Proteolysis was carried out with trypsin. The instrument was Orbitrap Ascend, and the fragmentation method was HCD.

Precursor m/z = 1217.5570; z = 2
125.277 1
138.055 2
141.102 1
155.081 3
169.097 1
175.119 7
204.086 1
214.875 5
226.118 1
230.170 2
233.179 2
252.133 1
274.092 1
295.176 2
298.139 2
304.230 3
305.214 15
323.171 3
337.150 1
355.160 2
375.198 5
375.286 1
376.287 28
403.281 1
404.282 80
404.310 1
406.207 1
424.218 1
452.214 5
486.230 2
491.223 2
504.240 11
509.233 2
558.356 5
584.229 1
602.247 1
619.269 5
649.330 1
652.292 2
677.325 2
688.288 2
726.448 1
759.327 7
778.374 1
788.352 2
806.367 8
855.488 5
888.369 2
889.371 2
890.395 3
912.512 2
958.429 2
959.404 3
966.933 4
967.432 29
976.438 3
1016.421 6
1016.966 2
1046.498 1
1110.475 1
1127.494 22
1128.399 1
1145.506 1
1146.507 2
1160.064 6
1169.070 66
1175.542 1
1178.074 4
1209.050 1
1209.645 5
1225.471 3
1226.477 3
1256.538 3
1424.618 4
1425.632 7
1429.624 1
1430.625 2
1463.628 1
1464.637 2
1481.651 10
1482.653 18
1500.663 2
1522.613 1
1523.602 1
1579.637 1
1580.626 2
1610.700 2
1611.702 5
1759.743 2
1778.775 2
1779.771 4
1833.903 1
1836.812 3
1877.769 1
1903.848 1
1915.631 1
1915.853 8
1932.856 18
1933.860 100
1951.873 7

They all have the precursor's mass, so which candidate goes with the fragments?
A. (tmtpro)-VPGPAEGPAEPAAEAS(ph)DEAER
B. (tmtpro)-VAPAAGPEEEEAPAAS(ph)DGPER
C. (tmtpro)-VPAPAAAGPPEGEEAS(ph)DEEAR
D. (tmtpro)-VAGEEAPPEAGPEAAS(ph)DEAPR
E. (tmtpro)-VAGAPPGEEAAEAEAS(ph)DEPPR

The answer is (tmtpro)-VPGPAEGPAEPAAEAS(ph)DEAER, option A.

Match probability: 0.99
Ion assignments:
y1	175.119
internal-GPA	226.118
internal-PGP	252.133
internal-PAE	298.139
tag ion	305.214
internal-PGPA	323.171
internal-GPAE	355.160
y3	375.198
a1	376.287
b1	404.282
internal-PGPAE	452.214
y4-18	486.230
y4	504.240
internal-PGPAEG	509.233
b3	558.356
y5-17	602.247
y5	619.269
y6-98	688.288
b5	726.448
y7-98	759.327
b6	855.488
y8-98	888.369
y8-98 iso1	889.371
b7	912.512
y9-98	959.404
y20-98^2+	966.933
y11-98	1127.494
precursor-17^2+	1209.050
b10	1209.645
y11	1225.471
y11 iso1	1226.477
y12-98	1256.538
y14-98	1424.618
y15-98	1481.651
y15-98 iso1	1482.653
y14	1522.613
y15	1579.637
y16-98	1610.700
y18-98	1778.775
y20-98	1932.856